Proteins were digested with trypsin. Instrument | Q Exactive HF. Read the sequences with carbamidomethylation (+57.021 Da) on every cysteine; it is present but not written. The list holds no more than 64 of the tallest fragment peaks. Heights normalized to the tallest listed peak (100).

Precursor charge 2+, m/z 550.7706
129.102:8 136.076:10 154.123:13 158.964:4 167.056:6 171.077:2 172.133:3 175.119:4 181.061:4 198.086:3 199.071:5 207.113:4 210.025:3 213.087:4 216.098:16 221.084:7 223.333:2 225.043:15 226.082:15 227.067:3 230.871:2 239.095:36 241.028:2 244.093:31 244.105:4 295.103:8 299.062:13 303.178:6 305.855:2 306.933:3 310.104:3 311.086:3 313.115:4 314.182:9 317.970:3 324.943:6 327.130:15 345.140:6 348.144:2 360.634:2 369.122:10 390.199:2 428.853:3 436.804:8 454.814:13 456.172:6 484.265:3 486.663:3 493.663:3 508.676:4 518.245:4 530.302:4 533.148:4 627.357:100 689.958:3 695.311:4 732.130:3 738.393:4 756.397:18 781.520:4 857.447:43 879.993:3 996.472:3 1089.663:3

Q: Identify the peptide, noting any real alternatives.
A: NETEPGGLGAR (confidence 0.99)

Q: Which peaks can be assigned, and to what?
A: y7+ = 627.357 | y9+ = 857.447 | b2+ = 244.093 | y8+ = 756.397 | a2+ = 216.098 | b3-H2O+ = 327.130 | b2-H2O+ = 226.082 | y7++ = 314.182 | b3+ = 345.140 | y3+ = 303.178 | b4-H2O+ = 456.172 | y8-H2O+ = 738.393 | y1+ = 175.119 | y6+ = 530.302 | b2-NH3+ = 227.067

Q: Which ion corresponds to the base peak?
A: That's y7+ at m/z 627.357, in other words the last 7 residues (PGGLGAR), charge 1+.

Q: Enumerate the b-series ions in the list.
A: b2 and b3.

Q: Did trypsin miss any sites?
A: None.